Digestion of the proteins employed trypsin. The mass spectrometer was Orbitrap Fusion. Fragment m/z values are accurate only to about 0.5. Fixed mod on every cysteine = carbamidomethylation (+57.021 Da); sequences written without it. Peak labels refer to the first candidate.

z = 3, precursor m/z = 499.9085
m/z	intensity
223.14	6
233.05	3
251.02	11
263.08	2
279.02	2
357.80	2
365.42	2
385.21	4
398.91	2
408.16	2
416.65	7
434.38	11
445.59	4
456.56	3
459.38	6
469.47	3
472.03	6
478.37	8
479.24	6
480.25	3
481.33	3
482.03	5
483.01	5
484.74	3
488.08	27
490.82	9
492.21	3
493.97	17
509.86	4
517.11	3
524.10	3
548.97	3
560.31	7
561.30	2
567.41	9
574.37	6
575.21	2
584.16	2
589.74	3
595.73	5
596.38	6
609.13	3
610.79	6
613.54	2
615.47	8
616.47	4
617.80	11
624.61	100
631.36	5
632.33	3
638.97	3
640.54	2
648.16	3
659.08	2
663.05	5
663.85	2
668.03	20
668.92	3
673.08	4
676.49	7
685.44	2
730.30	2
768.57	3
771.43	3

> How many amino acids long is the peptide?
15 amino acid residues.

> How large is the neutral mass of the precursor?
The calculation (m/z − 1.00728) × 3 returns 1496.704 Da.

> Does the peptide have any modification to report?
The answer is yes: dioxidation on M1.

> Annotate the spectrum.
ion	m/z
y13++	624.61
y14++	668.03
parent-H2O+++	493.97
b8++	434.38
b2	251.02
y11++	567.41
y6	560.31
y7	631.36
y7 M+1	632.33
b7	730.30
y6 M+1	561.30

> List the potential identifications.
M(diox)SGGDHIHAGTVVGK
Confidence in the match: 90%
Could also be: none in contention

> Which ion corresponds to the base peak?
mz=624.61; ion=y13++; description=the last 13 residues (GGDHIHAGTVVGK), charge 2+

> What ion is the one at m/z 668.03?
Identity of m/z 668.03: y14++ - the last 14 residues (SGGDHIHAGTVVGK), charge 2+.